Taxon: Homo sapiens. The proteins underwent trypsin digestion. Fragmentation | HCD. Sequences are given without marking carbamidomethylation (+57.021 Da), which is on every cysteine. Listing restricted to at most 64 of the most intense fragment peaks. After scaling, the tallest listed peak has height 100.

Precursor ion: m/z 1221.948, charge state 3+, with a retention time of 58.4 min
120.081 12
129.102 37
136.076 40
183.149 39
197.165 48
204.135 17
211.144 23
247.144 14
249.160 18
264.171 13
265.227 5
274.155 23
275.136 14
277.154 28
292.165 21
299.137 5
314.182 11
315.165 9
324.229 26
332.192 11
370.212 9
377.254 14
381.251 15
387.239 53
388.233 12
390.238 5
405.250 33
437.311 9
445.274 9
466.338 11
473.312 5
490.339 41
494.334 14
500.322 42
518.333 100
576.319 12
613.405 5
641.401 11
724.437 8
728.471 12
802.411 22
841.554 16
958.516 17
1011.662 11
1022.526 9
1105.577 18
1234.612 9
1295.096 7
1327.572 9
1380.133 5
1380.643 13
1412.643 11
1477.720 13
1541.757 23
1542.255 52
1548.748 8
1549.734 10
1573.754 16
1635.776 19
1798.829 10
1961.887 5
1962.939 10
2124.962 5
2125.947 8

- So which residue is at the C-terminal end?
  The residue is lysine (K).

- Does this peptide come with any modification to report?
  Yes. To report: oxidation on M11.

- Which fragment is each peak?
  204.135,y2 +GK
332.192,y3 +Q
445.274,y4 +L
576.319,y5 +M
802.411,y7 +PE
958.516,y8 +R
1105.577,y9 +F
1234.612,y10 +E
1477.720,y12 +NE
1548.748,y13 +A
1635.776,y14 +S
1798.829,y15 +Y
1961.887,y16 +Y
2124.962,y17 +Y
1573.754,y26²⁺
292.165,b2 +KY
405.250,b3 +L
518.333,b4 +L
728.471,b6 +PI
841.554,b7 +L
1011.662,b9 +GL
129.102,y1-H2O
314.182,y3-H2O
315.165,y3-NH3
1541.757,y26-CH4SO²⁺
274.155,b2-H2O
275.136,b2-NH3
387.239,b3-H2O
500.322,b4-H2O
264.171,a2
377.254,a3
490.339,a4
183.149,internal-LP-CO
211.144,internal-LP
249.160,internal-YL-CO
277.154,internal-YL
324.229,internal-LLP
381.251,internal-PILG
390.238,internal-YLL
437.311,internal-LLPI
494.334,internal-PILGL
641.401,internal-PILGLF
120.081,imm. F
136.076,imm. Y
1542.255,y26-CH4SO²⁺ M+1

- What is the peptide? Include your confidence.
  KYLLPILGLFM[Oxidation]AYYYYSANEEFRPEMLQGK, probability 99%

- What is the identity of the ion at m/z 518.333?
  Peak at m/z 518.333, assigned b4: the first 4 residues (KYLL), charge 1+.